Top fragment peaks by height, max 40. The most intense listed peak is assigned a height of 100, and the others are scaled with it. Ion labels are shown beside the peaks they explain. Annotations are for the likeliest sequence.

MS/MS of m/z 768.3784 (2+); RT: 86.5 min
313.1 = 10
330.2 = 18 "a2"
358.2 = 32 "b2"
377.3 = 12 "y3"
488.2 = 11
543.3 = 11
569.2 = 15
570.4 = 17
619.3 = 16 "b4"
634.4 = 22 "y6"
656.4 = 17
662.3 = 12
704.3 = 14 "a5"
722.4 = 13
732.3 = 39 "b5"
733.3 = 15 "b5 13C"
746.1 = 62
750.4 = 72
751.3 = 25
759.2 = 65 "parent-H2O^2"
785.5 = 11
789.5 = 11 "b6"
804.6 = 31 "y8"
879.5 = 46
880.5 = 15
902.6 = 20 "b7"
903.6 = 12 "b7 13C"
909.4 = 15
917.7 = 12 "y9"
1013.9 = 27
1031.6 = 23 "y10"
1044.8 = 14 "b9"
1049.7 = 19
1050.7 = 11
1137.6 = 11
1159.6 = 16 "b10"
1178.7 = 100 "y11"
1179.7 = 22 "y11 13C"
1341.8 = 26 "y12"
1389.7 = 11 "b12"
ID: (cam)-HYFNIGIAADTEK - 60%; H(cam)YFNIGIAADTEK - 25%
The doubt is over which residue is modified.
Organism: Bacillus subtilis | Precursor neutral mass: 1534.742 Da

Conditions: Biological source: Bacillus subtilis subsp. subtilis str. 168. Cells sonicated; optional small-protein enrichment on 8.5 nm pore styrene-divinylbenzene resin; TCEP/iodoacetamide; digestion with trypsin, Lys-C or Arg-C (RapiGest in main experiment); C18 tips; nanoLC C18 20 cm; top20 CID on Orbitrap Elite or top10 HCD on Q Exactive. Conditions of this sample: strain: 168 trp+; material: cells; extract: trypsin digest; method: LTQ Orbitrap Elite, CID. The protease used was trypsin. MS/MS fragmentation: CID. Fragments were measured at unit resolution, so match them within 0.5 m/z.